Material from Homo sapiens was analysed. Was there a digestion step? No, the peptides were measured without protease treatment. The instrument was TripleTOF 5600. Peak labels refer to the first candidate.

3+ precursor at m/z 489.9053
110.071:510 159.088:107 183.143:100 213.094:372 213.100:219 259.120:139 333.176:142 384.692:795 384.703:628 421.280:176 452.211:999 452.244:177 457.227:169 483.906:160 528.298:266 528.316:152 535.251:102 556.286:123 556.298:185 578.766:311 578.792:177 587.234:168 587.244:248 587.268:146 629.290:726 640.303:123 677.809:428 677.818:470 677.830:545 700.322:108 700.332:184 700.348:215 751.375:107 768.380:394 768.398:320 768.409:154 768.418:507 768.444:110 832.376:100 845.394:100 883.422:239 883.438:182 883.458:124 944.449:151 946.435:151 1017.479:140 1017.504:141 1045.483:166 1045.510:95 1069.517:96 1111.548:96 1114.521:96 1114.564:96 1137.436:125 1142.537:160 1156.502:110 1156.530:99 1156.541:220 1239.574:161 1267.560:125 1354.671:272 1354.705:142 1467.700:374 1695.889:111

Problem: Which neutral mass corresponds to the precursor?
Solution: From (m/z − 1.00728) × 3 we get 1466.694 Da.

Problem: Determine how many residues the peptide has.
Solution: It contains 12 residues.

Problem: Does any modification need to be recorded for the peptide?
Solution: No, none to report.

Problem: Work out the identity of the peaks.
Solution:
immonium H: 110.071
a2: 183.143
y2: 213.100
y6²⁺: 384.703
y11³⁺: 452.211
int. WRN: 457.227
p-H2O³⁺: 483.906
y8²⁺: 535.251
int. WRNV: 556.298
y9²⁺: 578.766
b9²⁺: 578.792
int. PTSWD: 587.244
y10²⁺: 629.290
y11²⁺: 677.818
b6: 700.332
y6-NH3: 751.375
y6: 768.398
y7: 883.422
y8: 1069.517
y9: 1156.530
b9: 1156.541
y10-H2O: 1239.574
y11: 1354.671
p: 1467.700

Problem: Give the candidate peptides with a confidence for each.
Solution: LPTSWDWRNVHG
Estimated confidence: firm